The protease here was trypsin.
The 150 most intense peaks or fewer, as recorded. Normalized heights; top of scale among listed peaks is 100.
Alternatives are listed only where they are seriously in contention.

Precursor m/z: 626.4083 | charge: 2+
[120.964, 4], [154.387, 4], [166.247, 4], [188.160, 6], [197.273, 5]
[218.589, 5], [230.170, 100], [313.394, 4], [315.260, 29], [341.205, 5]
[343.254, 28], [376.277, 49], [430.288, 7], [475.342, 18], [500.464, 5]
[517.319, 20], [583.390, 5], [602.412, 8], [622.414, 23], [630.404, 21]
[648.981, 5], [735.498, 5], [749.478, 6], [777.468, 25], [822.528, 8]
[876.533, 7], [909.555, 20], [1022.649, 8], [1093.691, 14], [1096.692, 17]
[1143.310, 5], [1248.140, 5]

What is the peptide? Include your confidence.
[TMT6plex]-LSSLFVK[TMT6plex]
Conf.: confident, 99%

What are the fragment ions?
376.277 -> y1, 475.342 -> y2, 622.414 -> y3, 735.498 -> y4, 822.528 -> y5, 909.555 -> y6, 343.254 -> b1, 430.288 -> b2, 517.319 -> b3, 630.404 -> b4, 777.468 -> b5, 876.533 -> b6, 315.260 -> a1, 602.412 -> a4, 749.478 -> a5, 230.170 -> intact tag

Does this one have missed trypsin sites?
Count: 0.

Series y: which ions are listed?
y1, y2, y3, y4, y5 and y6.

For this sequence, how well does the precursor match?
The theoretical value, m/z 626.4075, yields a relative error of +1.3 ppm.